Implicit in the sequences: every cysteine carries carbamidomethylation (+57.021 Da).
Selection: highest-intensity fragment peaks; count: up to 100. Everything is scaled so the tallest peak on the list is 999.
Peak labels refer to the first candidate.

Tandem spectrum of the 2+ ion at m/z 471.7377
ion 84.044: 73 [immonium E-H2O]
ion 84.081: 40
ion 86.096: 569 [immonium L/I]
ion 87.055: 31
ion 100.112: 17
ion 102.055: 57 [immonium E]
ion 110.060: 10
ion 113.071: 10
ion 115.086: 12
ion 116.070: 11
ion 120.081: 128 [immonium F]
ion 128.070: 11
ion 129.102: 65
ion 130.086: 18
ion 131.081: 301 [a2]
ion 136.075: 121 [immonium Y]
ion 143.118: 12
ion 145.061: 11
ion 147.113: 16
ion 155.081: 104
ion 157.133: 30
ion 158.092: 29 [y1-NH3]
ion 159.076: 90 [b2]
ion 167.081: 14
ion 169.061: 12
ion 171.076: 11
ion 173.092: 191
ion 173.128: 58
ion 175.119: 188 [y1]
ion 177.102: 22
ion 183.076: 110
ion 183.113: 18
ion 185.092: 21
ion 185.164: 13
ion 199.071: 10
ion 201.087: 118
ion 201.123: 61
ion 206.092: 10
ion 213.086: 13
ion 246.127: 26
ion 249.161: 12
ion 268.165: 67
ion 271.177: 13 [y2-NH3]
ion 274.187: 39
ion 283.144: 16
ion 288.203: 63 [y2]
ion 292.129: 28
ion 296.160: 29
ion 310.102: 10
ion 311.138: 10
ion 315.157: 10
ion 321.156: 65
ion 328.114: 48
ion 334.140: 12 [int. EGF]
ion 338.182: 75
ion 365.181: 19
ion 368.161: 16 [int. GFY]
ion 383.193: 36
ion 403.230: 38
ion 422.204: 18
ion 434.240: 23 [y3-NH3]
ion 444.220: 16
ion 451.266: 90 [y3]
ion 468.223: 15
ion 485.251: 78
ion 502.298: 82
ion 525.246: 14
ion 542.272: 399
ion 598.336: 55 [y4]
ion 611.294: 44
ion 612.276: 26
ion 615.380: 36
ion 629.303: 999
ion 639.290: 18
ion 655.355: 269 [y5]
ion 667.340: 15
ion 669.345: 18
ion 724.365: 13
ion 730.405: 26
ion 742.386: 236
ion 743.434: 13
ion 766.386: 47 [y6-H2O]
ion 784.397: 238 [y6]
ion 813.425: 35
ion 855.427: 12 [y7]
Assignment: SAEGFYIR [very strong]
Molecular formula: C43H63N11O13
Matched intensity: 39%
Bonds covered: 7 of 7
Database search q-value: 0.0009
Species: Pisum sativum
Stretches of unproven order: none
Probably mixed in: EAISGFYR, charge 2, m/z 471.74; its peaks: b2 201.09, y2 338.18, y3 485.25, y4 542.27, y5 629.30, y6 742.39, y7 813.43

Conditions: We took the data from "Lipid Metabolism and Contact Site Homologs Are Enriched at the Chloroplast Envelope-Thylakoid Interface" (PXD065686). The sample under study is from Lathyrus oleraceus. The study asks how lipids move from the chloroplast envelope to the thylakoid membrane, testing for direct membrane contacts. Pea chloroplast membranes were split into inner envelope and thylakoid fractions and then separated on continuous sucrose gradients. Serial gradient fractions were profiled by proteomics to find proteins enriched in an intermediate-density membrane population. Sample details: material: chloroplast membrane fraction; extract: sucrose gradient membrane fraction, in-gel tryptic digest. The peptides result from digestion with trypsin. Instrument | Orbitrap Eclipse.